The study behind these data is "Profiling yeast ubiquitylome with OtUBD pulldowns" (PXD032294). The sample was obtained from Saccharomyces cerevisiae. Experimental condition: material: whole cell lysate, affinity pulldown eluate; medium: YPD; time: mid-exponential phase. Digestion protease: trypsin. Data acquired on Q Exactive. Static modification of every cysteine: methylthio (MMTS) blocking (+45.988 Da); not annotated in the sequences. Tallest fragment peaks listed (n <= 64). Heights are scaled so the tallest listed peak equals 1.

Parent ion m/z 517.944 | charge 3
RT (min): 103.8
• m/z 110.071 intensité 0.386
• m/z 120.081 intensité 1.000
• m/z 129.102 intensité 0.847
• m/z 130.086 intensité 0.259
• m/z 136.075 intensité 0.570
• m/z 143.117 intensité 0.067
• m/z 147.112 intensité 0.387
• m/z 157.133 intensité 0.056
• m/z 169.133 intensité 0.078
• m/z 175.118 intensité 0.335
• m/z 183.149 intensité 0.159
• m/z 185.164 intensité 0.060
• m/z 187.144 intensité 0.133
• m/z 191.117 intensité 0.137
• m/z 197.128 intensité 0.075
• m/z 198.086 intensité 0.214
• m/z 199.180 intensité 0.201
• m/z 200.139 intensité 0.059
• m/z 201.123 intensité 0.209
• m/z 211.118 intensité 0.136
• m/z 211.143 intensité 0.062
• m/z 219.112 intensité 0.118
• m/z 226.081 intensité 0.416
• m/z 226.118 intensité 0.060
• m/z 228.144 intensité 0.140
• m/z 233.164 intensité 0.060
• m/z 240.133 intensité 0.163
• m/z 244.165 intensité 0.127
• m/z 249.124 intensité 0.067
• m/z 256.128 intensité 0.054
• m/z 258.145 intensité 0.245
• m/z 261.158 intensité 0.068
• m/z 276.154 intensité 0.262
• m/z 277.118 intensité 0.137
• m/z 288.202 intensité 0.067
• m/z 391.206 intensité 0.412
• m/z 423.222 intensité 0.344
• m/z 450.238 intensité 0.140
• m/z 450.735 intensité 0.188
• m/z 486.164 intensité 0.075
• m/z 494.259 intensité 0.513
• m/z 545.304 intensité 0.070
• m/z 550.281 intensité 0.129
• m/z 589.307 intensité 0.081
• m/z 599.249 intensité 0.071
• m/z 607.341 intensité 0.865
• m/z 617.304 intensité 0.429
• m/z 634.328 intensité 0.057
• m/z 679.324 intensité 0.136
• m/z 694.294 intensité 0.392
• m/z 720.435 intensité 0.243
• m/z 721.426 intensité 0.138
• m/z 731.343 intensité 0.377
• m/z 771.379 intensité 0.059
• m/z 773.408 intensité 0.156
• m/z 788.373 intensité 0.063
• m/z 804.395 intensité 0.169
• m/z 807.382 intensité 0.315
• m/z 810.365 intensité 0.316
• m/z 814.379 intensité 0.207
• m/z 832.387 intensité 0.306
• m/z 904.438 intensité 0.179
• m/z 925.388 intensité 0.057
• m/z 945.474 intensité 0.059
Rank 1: ARYPENTLLAFEK - 99%
Modifications: none
Formula: C71H110N18O21
Monoisotopic mass: 1550.8093 Da
Bond coverage: 10 of 12
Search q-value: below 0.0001
Source protein: Phosphatidylglycerol phospholipase C (PGC1, Q08959)
Position in protein: 12-24
Organism: Saccharomyces cerevisiae
Measured neutral mass: 1550.810 Da
Order taken from the database: A1-R2, P4-E5
Ion assignments:
• m/z 110.071 intensité 0.386 [?]
• m/z 120.081 intensité 1.000 [immonium F]
• m/z 129.102 intensité 0.847 [y1-H2O]
• m/z 130.086 intensité 0.259 [y1-NH3]
• m/z 136.075 intensité 0.570 [immonium Y]
• m/z 143.117 intensité 0.067 [?]
• m/z 147.112 intensité 0.387 [y1]
• m/z 157.133 intensité 0.056 [?]
• m/z 169.133 intensité 0.078 [?]
• m/z 175.118 intensité 0.335 [?]
• m/z 183.149 intensité 0.159 [?]
• m/z 185.164 intensité 0.060 [?]
• m/z 187.144 intensité 0.133 [?]
• m/z 191.117 intensité 0.137 [internal-AF-CO]
• m/z 197.128 intensité 0.075 [?]
• m/z 198.086 intensité 0.214 [?]
• m/z 199.180 intensité 0.201 [?]
• m/z 200.139 intensité 0.059 [?]
• m/z 201.123 intensité 0.209 [?]
• m/z 211.118 intensité 0.136 [b2-NH3]
• m/z 211.143 intensité 0.062 [?]
• m/z 219.112 intensité 0.118 [internal-AF]
• m/z 226.081 intensité 0.416 [?]
• m/z 226.118 intensité 0.060 [?]
• m/z 228.144 intensité 0.140 [b2]
• m/z 233.164 intensité 0.060 [?]
• m/z 240.133 intensité 0.163 [?]
• m/z 244.165 intensité 0.127 [?]
• m/z 249.124 intensité 0.067 [internal-FE-CO]
• m/z 256.128 intensité 0.054 [?]
• m/z 258.145 intensité 0.245 [y2-H2O]
• m/z 261.158 intensité 0.068 [?]
• m/z 276.154 intensité 0.262 [y2]
• m/z 277.118 intensité 0.137 [internal-FE]
• m/z 288.202 intensité 0.067 [?]
• m/z 391.206 intensité 0.412 [b3]
• m/z 423.222 intensité 0.344 [y3]
• m/z 450.238 intensité 0.140 [?]
• m/z 450.735 intensité 0.188 [?]
• m/z 486.164 intensité 0.075 [?]
• m/z 494.259 intensité 0.513 [y4]
• m/z 545.304 intensité 0.070 [?]
• m/z 550.281 intensité 0.129 [?]
• m/z 589.307 intensité 0.081 [a5]
• m/z 599.249 intensité 0.071 [?]
• m/z 607.341 intensité 0.865 [y5]
• m/z 617.304 intensité 0.429 [b5]
• m/z 634.328 intensité 0.057 [?]
• m/z 679.324 intensité 0.136 [?]
• m/z 694.294 intensité 0.392 [?]
• m/z 720.435 intensité 0.243 [?]
• m/z 721.426 intensité 0.138 [?]
• m/z 731.343 intensité 0.377 [b6]
• m/z 771.379 intensité 0.059 [?]
• m/z 773.408 intensité 0.156 [?]
• m/z 788.373 intensité 0.063 [?]
• m/z 804.395 intensité 0.169 [a7]
• m/z 807.382 intensité 0.315 [?]
• m/z 810.365 intensité 0.316 [?]
• m/z 814.379 intensité 0.207 [b7-H2O]
• m/z 832.387 intensité 0.306 [b7]
• m/z 904.438 intensité 0.179 [?]
• m/z 925.388 intensité 0.057 [?]
• m/z 945.474 intensité 0.059 [b8]